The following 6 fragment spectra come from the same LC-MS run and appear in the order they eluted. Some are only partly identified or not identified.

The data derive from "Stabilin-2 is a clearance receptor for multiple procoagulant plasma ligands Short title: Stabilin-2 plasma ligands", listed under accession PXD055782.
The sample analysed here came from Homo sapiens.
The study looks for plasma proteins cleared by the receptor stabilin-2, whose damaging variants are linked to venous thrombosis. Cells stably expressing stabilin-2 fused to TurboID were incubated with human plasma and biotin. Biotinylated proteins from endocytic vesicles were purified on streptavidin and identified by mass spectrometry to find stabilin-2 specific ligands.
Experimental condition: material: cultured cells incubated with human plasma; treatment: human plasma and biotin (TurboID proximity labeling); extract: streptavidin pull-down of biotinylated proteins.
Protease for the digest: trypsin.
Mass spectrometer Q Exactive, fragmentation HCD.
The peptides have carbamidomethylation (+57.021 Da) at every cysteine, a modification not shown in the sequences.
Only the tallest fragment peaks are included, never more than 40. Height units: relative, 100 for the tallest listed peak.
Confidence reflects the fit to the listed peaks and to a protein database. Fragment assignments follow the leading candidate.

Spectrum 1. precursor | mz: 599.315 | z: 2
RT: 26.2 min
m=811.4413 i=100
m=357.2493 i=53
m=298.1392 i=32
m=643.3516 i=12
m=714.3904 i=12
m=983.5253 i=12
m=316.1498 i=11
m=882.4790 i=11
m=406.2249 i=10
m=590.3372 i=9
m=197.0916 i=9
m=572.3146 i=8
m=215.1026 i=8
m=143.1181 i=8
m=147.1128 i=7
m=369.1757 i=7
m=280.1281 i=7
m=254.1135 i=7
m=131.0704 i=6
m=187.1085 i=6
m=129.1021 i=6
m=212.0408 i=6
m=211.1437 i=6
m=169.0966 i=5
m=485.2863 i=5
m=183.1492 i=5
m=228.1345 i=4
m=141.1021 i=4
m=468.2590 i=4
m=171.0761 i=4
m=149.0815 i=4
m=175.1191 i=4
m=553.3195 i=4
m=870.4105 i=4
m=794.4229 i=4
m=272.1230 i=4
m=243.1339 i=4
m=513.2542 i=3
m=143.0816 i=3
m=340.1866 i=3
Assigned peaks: {"811.4413": "y8", "298.1392": "b3-H2O", "643.3516": "y6", "714.3904": "y7", "983.5253": "y10", "316.1498": "b3", "882.4790": "y9", "406.2249": "y8²⁺", "197.0916": "b2-H2O", "572.3146": "y5", "215.1026": "b2", "369.1757": "b4-H2O", "187.1085": "a2", "169.0966": "internal-AP", "485.2863": "y4", "141.1021": "internal-AP-CO", "468.2590": "y4-NH3", "175.1191": "y1", "794.4229": "y8-NH3", "143.0816": "internal-AA"}
Proposed sequence: (+26.02)-TSTAPAASPNVR
Match confidence: probable, 85%
Other possibilities: other (outside chance, 15%)
Modifications: an acetaldehyde adduct on the N-terminus | Calculated mass: 1196.6149 Da | Taxon: Homo sapiens

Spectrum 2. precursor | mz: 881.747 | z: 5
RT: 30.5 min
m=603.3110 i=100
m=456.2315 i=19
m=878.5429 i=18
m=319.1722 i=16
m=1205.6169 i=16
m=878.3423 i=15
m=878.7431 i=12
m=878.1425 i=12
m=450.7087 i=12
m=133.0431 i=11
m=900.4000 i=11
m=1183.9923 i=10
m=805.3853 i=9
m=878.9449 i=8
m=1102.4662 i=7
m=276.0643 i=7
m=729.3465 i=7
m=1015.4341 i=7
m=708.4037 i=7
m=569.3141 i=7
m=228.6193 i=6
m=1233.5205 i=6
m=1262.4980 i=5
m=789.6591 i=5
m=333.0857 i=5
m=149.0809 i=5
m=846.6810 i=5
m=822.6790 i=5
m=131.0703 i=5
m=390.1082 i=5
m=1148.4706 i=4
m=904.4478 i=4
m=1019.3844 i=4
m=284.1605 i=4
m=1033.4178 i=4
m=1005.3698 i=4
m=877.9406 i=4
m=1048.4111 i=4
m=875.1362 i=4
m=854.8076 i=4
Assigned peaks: {"456.2315": "y4", "878.5429": "parent-NH3⁵⁺ M+2", "319.1722": "y3", "878.3423": "parent-NH3⁵⁺ M+1", "878.7431": "parent-NH3⁵⁺ M+3", "878.1425": "parent-NH3⁵⁺", "450.7087": "y8²⁺", "133.0431": "a1", "1183.9923": "y20²⁺", "1102.4662": "y10", "276.0643": "b2", "729.3465": "y6", "1015.4341": "y9", "569.3141": "y5", "228.6193": "y4²⁺", "1233.5205": "y21²⁺", "1262.4980": "y11", "789.6591": "y20³⁺", "333.0857": "b3", "822.6790": "y21³⁺", "390.1082": "b4", "1148.4706": "y19²⁺", "1019.3844": "b18²⁺", "877.9406": "parent-H2O⁵⁺"}
Proposed sequence: CDGGPDCKDKSDEENCAVATCRPDEFQCSDGNCIHGSR at M+1
Match confidence: favoured, 75%
Other possibilities: CDGGPDCKDKSDEEN(+0.98)CAVATCRPDEFQCSDGNCIHGSR (outside chance, 15%)
Taxon: Homo sapiens

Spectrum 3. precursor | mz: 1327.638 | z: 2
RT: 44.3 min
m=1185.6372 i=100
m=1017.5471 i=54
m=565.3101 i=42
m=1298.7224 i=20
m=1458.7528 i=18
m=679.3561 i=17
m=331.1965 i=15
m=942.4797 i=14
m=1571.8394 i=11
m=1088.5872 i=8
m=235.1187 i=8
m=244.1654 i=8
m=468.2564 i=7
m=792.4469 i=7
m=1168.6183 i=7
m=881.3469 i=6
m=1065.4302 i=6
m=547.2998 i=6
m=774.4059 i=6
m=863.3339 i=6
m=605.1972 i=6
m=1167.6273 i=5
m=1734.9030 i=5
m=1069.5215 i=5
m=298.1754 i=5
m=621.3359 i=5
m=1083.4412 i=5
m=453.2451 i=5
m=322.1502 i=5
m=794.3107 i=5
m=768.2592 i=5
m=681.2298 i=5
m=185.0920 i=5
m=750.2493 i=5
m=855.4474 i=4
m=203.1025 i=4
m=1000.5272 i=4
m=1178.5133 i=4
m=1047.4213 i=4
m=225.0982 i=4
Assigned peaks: {"1185.6372": "y11", "1017.5471": "y9", "565.3101": "y5", "1298.7224": "y12", "1458.7528": "y13", "679.3561": "y6", "331.1965": "y3", "1571.8394": "y14", "1088.5872": "y10", "235.1187": "internal-PH", "244.1654": "y2", "468.2564": "y4", "1168.6183": "y11-NH3", "1065.4302": "b10-H2O", "547.2998": "y5-H2O", "1167.6273": "y11-H2O", "1734.9030": "y15", "298.1754": "b3-H2O", "621.3359": "internal-PAPQIN", "1083.4412": "b10", "453.2451": "internal-PQIN", "322.1502": "internal-PHS", "185.0920": "b2-H2O", "203.1025": "b2", "1000.5272": "y9-NH3", "1178.5133": "b11-H2O", "225.0982": "internal-HS"}
Proposed sequence: TTLSN(+0.98)GGCQYLCLPAPQINPHSPK
Match confidence: favoured, 70%
Other possibilities: TTLSNGGCQ(+0.98)YLCLPAPQINPHSPK (outside chance, 10%); other (outside chance, 20%)
Taxon: Homo sapiens

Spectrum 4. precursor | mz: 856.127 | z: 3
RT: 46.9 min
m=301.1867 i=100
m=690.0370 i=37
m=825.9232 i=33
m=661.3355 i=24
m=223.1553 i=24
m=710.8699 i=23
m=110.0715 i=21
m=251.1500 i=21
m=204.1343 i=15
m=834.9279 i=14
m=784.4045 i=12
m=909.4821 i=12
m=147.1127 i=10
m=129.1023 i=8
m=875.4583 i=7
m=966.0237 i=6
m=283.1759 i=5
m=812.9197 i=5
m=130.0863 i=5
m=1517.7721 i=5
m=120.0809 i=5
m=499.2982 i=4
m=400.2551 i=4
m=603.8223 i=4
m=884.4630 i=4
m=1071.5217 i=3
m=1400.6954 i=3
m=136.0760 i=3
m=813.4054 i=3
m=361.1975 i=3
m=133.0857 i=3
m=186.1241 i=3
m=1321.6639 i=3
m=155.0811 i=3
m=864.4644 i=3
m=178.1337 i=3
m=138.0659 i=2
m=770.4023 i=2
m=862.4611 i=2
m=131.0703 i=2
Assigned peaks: {"301.1867": "y3", "110.0715": "immonium H", "204.1343": "y2", "909.4821": "y16²⁺", "147.1127": "y1", "129.1023": "y1-H2O", "966.0237": "y17²⁺", "283.1759": "y3-H2O", "130.0863": "y1-NH3", "120.0809": "immonium F", "499.2982": "internal-QTLR", "400.2551": "y4", "186.1241": "y2-H2O", "862.4611": "y8"}
Proposed sequence: AAIN(+0.98)KHIQTLRDWGVDVFTVPGK
Match confidence: favoured, 75%
Other possibilities: AAINKHIQTLRDWGVDVFTVPGK at M+1 (outside chance, 5%); other (outside chance, 20%)
Taxon: Escherichia coli

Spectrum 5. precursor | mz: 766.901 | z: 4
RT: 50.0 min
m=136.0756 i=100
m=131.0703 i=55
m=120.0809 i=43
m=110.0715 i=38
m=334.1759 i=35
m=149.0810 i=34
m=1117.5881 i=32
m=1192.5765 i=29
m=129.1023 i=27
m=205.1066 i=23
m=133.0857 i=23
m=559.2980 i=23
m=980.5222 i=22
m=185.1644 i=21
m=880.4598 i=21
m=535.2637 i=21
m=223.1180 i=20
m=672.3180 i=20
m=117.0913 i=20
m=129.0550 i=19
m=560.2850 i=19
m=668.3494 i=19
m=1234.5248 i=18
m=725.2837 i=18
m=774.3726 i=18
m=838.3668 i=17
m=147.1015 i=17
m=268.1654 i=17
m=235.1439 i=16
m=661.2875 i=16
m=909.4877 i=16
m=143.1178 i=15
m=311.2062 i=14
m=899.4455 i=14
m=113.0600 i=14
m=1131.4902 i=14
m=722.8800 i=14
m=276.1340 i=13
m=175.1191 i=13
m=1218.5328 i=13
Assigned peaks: {"110.0715": "immonium H", "1117.5881": "y10", "1192.5765": "b10", "559.2980": "y10²⁺", "980.5222": "y9", "880.4598": "y16²⁺", "668.3494": "y6", "268.1654": "b2", "909.4877": "y8", "722.8800": "y13²⁺", "175.1191": "y1"}
Proposed sequence: (+26.02)-LQVEHTVTEEITDVDLVHAQIHVAEGR
Match confidence: outside chance, 35%
Other possibilities: other (favoured, 65%)

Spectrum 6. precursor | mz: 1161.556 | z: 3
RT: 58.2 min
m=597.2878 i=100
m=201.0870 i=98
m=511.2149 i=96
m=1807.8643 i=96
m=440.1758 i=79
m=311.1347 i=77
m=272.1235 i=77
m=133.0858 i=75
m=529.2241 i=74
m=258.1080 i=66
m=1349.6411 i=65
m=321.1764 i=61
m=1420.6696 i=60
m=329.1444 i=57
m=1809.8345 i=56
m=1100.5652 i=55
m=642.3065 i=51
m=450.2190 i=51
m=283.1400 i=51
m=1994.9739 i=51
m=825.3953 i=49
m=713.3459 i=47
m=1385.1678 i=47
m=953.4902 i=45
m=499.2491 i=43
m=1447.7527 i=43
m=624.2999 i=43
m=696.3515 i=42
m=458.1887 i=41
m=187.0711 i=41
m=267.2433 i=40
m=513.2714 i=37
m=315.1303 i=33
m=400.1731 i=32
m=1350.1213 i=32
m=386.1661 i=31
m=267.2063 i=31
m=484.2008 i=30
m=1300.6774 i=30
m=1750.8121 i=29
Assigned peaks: {"597.2878": "y5", "201.0870": "internal-AE", "511.2149": "b6-H2O", "1807.8643": "y16", "440.1758": "b5-H2O", "311.1347": "b4-H2O", "272.1235": "internal-AAE", "529.2241": "b6", "258.1080": "b3", "321.1764": "y3", "329.1444": "b4", "1100.5652": "y9", "642.3065": "b7", "450.2190": "y4", "825.3953": "y7", "713.3459": "b8", "953.4902": "y8", "1447.7527": "y12", "624.2999": "b7-H2O", "696.3515": "y6", "458.1887": "b5", "187.0711": "b2", "315.1303": "internal-AGAD", "1300.6774": "y11", "1750.8121": "y15"}
Proposed sequence: EGAAEALAAGADIAEFSVGGMDFSLFKEVFESSK at M+2
Match confidence: secure, 99%
Modifications: none | Calculated mass: 3479.6443 Da | Taxon: Homo sapiens